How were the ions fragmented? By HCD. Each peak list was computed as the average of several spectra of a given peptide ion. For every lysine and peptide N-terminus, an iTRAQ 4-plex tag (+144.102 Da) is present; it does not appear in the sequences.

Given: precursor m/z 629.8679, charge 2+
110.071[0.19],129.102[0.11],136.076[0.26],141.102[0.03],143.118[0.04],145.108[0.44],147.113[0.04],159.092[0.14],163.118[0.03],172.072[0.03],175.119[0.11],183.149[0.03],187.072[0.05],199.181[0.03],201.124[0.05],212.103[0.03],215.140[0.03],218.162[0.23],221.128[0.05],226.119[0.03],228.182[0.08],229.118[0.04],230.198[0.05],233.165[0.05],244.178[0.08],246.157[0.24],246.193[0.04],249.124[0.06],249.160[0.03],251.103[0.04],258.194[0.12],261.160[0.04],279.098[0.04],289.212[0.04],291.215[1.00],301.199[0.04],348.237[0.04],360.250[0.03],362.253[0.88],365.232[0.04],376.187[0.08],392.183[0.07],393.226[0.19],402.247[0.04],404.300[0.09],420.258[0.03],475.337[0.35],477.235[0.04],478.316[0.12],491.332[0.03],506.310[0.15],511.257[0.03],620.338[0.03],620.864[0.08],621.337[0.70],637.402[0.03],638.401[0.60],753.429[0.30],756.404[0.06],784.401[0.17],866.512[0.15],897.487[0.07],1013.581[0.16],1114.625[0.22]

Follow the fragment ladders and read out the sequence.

Precursor neutral mass is 1257.721 Da (m/z 629.8679, charge state 2+).

Beginning at water plus a proton (19.018), read the y ions from the C-terminus:
y1 291.215: +272.197 = K(+144.10)
y2 362.253: +71.038 = A
y3 475.337: +113.084 = L/I
y4 638.401: +163.064 = Y
y5 753.429: +115.028 = D
y6 866.512: +113.083 = L/I
y7 1013.581: +147.069 = F
From the last y ion to the intact peptide (MH+): 245.15 = T with the terminal +144.10

Series: b; read from: N-terminus; start: a proton (1.007):
b1 246.157: +245.150 = T with the terminal +144.10
b2 393.226: +147.069 = F
b3 506.310: +113.084 = L/I
b4 621.337: +115.027 = D
b5 784.401: +163.064 = Y
b6 897.487: +113.086 = L/I
How far from the last b ion to MH+ minus water? 343.23 = tentatively A + K(+144.10), order unknown

For the matched peptide, TFLDYIAK, the calculated mass is 1257.721 Da. The steps do not tell L from I, so the letters chosen there are not shown by the ladders.

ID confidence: almost certain, 99%
Identified fragments: 136.08 -> imm. Y, 145.11 -> whole tag, 201.12 -> internal LD-CO, 218.16 -> a1, 229.12 -> internal LD, 233.17 -> internal FL-CO, 246.16 -> b1, 251.10 -> internal DY-CO, 261.16 -> internal FL, 279.10 -> internal DY, 291.22 -> y1, 362.25 -> y2, 365.23 -> a2, 376.19 -> internal FLD, 392.18 -> internal LDY, 393.23 -> b2, 475.34 -> y3, 478.32 -> a3, 506.31 -> b3, 620.86 -> precursor-H2O++, 621.34 -> b4, 638.40 -> y4, 753.43 -> y5, 756.40 -> a5, 784.40 -> b5, 866.51 -> y6, 897.49 -> b6, 1013.58 -> y7